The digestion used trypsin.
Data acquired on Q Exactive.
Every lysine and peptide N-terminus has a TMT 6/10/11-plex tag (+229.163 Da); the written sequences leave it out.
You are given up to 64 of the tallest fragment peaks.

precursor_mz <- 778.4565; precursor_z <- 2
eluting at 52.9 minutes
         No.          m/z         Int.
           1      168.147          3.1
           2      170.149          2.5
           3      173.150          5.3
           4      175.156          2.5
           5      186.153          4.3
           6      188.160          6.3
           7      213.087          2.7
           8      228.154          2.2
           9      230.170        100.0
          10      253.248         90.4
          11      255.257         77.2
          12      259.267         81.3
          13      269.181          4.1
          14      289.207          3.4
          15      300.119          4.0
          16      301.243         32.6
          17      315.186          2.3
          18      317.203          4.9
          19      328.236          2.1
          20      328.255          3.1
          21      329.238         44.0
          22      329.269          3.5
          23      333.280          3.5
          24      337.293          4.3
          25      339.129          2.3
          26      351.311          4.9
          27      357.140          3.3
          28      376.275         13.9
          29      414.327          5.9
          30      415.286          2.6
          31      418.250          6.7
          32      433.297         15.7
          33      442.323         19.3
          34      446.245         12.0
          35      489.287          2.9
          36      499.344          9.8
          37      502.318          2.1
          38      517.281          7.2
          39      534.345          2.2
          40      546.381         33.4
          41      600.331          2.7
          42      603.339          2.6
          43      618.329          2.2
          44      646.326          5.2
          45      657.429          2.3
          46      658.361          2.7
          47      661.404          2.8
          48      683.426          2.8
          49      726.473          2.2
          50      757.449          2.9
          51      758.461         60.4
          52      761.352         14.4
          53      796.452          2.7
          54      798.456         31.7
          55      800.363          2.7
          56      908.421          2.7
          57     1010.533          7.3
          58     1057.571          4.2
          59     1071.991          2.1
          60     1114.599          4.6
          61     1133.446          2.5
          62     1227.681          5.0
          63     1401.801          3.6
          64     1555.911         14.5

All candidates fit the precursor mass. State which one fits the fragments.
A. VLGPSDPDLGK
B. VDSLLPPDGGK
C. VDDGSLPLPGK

A: VLGPSDPDLGK.

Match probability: 0.99
Fragment matches: 230.170 = cleaved tag; 758.461 = y5; 329.238 = b1; 546.381 = y3; 301.243 = a1; 798.456 = b6; 442.323 = b2; 433.297 = y2; 1555.911 = prec; 376.275 = y1; 499.344 = b3; 1010.533 = b8; 414.327 = a2; 1227.681 = y10; 1114.599 = y9; 1057.571 = y8; 300.119 = int(PSD); 357.140 = int(GPSD); 661.404 = y4; 683.426 = b5; 415.286 = y2-H2O